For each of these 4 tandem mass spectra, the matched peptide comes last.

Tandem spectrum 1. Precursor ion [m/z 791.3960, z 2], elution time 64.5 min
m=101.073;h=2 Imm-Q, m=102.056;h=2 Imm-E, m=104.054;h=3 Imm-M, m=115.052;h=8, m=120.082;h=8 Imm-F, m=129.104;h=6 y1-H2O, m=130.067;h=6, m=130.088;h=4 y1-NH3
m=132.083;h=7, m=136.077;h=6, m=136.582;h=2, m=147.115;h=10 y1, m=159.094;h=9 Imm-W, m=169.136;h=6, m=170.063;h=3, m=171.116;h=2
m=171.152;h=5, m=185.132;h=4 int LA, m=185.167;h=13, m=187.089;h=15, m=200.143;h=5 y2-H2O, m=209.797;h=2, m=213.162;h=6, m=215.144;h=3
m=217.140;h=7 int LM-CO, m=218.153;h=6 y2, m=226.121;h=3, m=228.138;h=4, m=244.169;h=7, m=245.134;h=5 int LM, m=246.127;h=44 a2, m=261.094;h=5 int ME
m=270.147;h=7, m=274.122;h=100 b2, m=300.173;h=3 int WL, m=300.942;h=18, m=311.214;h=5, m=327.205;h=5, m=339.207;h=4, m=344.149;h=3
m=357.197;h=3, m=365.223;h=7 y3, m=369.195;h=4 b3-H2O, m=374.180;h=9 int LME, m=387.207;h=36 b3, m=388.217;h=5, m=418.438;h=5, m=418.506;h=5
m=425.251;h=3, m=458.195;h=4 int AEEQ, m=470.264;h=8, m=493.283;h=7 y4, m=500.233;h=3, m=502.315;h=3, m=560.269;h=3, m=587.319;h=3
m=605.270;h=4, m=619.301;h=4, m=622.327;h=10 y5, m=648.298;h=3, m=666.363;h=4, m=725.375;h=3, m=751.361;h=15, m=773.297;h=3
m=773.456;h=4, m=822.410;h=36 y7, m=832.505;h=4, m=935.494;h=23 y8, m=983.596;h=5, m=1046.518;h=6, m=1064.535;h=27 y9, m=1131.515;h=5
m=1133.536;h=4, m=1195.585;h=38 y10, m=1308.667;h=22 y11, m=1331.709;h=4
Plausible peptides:
- SWLMELAEEQFAK, 0.99
Cleavages seen: 10 of 12 | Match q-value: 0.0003

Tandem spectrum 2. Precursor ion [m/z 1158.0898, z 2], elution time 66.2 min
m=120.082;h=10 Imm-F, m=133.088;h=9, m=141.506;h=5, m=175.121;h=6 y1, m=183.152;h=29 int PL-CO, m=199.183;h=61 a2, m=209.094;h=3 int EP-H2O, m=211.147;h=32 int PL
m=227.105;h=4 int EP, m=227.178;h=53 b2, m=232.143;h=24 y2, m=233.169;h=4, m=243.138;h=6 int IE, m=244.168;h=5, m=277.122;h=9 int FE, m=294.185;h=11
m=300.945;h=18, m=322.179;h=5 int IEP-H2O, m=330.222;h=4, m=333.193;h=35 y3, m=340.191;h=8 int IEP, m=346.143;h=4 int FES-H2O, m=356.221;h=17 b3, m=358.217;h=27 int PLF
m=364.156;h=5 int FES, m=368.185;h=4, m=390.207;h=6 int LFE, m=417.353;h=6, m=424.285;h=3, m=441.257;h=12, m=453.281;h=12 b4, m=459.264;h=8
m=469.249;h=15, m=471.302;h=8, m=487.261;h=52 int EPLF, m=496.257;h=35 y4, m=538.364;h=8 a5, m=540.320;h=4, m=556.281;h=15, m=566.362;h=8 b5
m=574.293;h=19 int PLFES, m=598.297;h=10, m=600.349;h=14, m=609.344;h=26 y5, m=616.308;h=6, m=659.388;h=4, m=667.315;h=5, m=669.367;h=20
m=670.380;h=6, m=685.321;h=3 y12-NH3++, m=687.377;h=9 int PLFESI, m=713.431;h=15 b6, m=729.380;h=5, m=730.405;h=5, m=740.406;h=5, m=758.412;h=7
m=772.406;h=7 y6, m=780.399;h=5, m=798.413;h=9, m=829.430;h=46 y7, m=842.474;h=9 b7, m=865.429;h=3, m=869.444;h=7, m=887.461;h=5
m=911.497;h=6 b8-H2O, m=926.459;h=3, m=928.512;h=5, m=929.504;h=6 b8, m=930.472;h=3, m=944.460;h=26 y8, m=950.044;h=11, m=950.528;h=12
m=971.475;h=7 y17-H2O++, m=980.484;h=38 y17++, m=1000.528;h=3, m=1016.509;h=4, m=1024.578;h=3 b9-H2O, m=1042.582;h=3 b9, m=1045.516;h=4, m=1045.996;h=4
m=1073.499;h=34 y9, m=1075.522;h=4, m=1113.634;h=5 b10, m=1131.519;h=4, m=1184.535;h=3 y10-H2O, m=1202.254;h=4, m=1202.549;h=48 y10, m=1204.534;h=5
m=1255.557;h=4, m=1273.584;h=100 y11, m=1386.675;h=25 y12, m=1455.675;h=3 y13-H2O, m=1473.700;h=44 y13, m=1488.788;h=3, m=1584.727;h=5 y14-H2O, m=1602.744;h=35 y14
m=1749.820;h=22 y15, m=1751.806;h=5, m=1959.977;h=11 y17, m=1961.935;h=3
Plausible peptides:
- IIEPLFESIAEEDGYLYTGR, 0.99
Cleavages seen: 18 of 19 | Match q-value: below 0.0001

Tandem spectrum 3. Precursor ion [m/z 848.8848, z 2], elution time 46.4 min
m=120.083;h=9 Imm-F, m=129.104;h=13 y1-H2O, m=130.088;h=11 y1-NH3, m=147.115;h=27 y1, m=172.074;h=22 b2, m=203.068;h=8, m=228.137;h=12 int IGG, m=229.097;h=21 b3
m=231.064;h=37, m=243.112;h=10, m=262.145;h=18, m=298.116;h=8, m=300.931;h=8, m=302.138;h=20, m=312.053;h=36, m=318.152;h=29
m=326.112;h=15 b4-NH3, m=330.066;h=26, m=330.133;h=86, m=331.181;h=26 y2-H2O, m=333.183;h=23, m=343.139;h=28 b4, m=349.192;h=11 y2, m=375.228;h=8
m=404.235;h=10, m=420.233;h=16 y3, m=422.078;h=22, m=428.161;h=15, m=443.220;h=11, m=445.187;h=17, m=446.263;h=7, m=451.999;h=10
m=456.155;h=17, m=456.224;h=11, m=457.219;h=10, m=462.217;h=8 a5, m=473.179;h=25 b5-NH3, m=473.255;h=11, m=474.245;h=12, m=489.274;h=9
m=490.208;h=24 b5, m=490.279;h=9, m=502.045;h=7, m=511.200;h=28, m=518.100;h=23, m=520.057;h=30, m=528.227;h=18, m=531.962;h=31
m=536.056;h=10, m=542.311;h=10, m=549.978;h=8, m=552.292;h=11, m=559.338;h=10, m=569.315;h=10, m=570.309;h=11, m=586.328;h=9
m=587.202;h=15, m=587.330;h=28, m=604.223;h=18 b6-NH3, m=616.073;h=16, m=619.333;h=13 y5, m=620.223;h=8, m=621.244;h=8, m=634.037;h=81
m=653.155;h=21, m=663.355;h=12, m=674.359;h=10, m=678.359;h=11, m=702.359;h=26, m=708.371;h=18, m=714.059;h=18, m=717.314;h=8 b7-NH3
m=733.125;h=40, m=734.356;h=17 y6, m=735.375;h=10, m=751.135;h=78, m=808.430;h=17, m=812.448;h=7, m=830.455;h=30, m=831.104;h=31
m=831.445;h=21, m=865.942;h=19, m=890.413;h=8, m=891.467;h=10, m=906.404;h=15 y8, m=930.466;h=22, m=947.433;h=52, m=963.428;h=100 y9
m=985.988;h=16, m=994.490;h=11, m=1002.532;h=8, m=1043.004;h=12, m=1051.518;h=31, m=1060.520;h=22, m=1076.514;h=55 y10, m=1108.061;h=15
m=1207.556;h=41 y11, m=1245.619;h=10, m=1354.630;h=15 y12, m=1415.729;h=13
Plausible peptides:
- NGGNFMIGGDDAQAW(ox)K, 0.99
Cleavages seen: 12 of 15

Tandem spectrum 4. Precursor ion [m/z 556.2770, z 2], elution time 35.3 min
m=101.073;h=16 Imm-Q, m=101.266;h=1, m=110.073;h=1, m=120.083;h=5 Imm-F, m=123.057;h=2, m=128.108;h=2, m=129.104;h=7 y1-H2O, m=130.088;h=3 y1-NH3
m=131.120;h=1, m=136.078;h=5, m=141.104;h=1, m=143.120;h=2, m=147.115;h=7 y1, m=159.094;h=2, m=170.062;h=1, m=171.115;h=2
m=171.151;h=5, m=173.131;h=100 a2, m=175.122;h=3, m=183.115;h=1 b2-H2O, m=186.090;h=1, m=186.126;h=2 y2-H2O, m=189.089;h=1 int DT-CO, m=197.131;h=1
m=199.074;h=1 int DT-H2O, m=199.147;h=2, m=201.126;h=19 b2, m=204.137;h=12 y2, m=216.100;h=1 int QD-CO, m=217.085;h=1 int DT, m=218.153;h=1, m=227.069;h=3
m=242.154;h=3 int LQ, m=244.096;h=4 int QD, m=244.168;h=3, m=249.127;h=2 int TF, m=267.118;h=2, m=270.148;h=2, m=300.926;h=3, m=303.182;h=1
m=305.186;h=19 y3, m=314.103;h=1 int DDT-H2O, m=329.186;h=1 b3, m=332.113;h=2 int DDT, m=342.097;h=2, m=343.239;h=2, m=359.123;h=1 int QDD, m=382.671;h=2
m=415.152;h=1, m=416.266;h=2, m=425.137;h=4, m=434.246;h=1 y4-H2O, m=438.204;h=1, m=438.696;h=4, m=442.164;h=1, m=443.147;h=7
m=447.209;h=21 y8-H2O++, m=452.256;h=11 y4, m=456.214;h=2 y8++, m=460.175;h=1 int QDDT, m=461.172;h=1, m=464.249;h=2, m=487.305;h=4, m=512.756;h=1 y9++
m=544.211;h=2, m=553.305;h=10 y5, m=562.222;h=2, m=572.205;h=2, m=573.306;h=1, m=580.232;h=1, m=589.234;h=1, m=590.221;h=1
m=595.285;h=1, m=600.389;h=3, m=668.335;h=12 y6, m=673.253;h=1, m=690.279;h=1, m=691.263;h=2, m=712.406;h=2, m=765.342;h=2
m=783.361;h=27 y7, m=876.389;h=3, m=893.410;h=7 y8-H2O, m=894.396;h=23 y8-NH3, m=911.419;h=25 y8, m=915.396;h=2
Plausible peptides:
- SLQDDTFTGK, 0.99
Cleavages seen: 9 of 9 | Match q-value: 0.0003

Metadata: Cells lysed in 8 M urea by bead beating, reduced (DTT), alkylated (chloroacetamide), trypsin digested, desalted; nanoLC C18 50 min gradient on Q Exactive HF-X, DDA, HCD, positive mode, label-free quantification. Cleavage enzyme: trypsin. Fragmentation: HCD; instrument: Q Exactive HF-X.